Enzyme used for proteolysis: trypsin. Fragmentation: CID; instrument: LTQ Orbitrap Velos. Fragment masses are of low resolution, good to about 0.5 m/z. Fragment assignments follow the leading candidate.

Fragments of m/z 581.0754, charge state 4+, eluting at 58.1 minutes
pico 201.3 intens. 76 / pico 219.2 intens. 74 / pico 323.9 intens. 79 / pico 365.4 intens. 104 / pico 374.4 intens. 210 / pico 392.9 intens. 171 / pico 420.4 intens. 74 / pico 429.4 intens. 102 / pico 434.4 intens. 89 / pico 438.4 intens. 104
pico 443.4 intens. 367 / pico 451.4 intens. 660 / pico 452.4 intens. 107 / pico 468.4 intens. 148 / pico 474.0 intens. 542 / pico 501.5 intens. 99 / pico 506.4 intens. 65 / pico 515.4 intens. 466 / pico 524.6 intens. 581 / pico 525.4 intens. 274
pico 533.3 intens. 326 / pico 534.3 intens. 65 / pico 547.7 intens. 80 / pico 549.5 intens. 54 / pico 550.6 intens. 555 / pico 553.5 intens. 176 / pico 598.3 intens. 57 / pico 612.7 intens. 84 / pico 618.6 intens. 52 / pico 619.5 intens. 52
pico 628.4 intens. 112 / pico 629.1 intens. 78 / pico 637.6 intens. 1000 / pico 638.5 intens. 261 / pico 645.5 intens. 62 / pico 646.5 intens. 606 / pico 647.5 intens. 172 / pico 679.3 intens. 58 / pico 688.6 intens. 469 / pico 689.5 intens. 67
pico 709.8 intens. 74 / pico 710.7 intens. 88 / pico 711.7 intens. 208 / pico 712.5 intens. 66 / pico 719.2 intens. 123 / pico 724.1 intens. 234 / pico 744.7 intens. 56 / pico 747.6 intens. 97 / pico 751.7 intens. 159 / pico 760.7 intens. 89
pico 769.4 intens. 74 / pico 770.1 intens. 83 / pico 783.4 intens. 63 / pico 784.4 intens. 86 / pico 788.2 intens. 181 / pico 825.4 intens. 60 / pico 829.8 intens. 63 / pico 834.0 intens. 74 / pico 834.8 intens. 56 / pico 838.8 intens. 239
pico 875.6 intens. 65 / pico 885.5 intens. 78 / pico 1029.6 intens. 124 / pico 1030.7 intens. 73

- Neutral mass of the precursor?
  2320.272 Da, from (m/z − 1.00728) × 4.

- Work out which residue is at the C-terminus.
  K, lysine.

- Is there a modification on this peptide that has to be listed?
  Yes, record an iTRAQ 8-plex tag on the N-terminus, oxidation on M12 and an iTRAQ 8-plex tag on K15.

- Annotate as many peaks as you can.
  637.6 [y3 or b9²⁺]; 451.4 [y1]; 646.5 [b3]; 524.6 [b7²⁺]; 474.0 [b6²⁺]; 688.6 [y9²⁺]; 515.4 [b7-H2O²⁺ or b2-H2O]; 443.4 [y5²⁺]; 533.3 [b2]; 838.8 [y12²⁺]; 724.1 [y10²⁺]; 374.4 [b4²⁺]; 788.2 [y11²⁺]; 647.5 [b3+i]; 392.9 [y4²⁺]; 1029.6 [b7-H2O]; 719.2 [b10²⁺]; 628.4 [b3-H2O or b9-H2O²⁺]; 452.4 [y1+i]; 747.6 [b4]; 760.7 [b11-H2O²⁺]; 784.4 [y4]; 885.5 [y5]; 420.4 [b1]; 875.6 [b5]; 534.3 [b2+i]; 549.5 [y2-NH3]; 618.6 [a3]

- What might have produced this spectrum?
  [iTRAQ8plex]-DLITQATLLYTM[Oxidation]ADK[iTRAQ8plex] - confident